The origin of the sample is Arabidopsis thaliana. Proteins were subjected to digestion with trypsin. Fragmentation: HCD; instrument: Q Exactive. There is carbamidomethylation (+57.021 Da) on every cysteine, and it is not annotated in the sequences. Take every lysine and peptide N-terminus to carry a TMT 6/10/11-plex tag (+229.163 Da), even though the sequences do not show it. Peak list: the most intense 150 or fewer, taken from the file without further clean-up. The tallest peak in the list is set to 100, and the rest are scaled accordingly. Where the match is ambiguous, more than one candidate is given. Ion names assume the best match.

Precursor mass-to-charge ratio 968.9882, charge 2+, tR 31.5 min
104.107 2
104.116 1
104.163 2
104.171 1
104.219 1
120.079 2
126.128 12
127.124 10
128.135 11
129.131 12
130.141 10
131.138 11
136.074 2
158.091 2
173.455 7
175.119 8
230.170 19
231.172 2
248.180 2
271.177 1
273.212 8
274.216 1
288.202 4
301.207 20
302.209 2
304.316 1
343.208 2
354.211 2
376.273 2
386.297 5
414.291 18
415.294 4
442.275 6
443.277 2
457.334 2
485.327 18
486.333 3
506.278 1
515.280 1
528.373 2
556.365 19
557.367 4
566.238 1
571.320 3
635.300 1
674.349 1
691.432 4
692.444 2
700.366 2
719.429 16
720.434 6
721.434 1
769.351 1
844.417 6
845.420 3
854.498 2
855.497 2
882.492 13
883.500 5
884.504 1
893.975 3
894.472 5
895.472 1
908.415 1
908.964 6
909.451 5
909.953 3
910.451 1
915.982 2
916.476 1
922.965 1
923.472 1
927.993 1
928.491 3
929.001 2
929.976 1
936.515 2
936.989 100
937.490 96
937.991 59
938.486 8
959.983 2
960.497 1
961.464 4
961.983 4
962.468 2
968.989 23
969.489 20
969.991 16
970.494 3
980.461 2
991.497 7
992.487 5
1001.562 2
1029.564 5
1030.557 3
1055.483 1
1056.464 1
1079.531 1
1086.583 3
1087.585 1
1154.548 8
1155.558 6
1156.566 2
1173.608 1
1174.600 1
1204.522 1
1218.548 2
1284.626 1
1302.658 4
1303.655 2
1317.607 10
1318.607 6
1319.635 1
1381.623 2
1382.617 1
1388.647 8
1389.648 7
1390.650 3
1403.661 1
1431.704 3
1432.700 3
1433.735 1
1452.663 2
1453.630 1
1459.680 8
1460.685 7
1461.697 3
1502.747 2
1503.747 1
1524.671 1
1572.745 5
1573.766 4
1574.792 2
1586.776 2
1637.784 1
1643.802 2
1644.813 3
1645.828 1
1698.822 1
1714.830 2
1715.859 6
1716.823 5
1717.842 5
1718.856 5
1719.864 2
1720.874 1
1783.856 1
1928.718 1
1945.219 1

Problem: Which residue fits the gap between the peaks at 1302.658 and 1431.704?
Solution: The difference is 129.046, which corresponds to glutamate (E), residue mass 129.043.

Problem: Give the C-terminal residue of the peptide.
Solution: R (arginine).

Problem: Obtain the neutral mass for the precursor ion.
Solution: The neutral mass is 1935.962 Da, from (m/z − 1.00728) × 2.

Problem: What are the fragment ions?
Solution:
  175.119 y1 +R
  288.202 y2 +I
  506.278 y4 +AM(+15.99)
  908.415 y8
  1055.483 y9 +F
  1218.548 y10 +Y
  1381.623 y11 +Y
  1452.663 y12 +A
  301.207 b1 +A
  414.291 b2 +L
  485.327 b3 +A
  556.365 b4 +A
  719.429 b5 +Y
  882.492 b6 +Y
  1029.564 b7 +F
  1086.583 b8 +G
  1173.608 b9 +S
  1302.658 b10 +E
  1431.704 b11 +E
  1502.747 b12 +A
  158.091 y1-NH3
  271.177 y2-NH3
  442.275 y4-CH4SO
  571.320 y5-CH4SO
  700.366 y6-CH4SO
  844.417 y8-CH4SO
  1154.548 y10-CH4SO
  1317.607 y11-CH4SO
  1388.647 y12-CH4SO
  1459.680 y13-CH4SO
  273.212 a1
  386.297 a2
  457.334 a3
  528.373 a4
  691.432 a5
  854.498 a6
  1001.562 a7
  936.989 parent-CH4SO^2
  959.983 parent-H2O^2
  968.989 parent^2
  120.079 imm(F)
  136.074 imm(Y)
  230.170 cleaved tag
  126.128 tag reporter
  127.124 tag reporter
  128.135 tag reporter
  129.131 tag reporter
  130.141 tag reporter
  131.138 tag reporter
  231.172 cleaved tag+i
  274.216 a1+i
  302.209 b1+i
  415.294 b2+i
  443.277 y4-CH4SO+i
  486.333 b3+i
  557.367 b4+i
  720.434 b5+i
  721.434 b5+2i
  845.420 y8-CH4SO+i
  855.497 a6+i
  883.500 b6+i
  884.504 b6+2i
  937.490 parent-CH4SO^2+i
  937.991 parent-CH4SO^2+2i
  938.486 parent-CH4SO^2+3i
  969.489 parent^2+i
  969.991 parent^2+2i
  970.494 parent^2+3i
  1087.585 b8+i
  1155.558 y10-CH4SO+i
  1156.566 y10-CH4SO+2i
  1303.655 b10+i
  1318.607 y11-CH4SO+i
  1382.617 y11+i
  1389.648 y12-CH4SO+i
  1390.650 y12-CH4SO+2i
  1432.700 b11+i
  1460.685 y13-CH4SO+i
  1461.697 y13-CH4SO+2i
  1503.747 b12+i

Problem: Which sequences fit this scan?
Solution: ALAAYYFGSEEAM(+15.99)IR (prob. 99%)

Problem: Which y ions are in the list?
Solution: y1, y2, y4, y8, y9, y10, y11 and y12.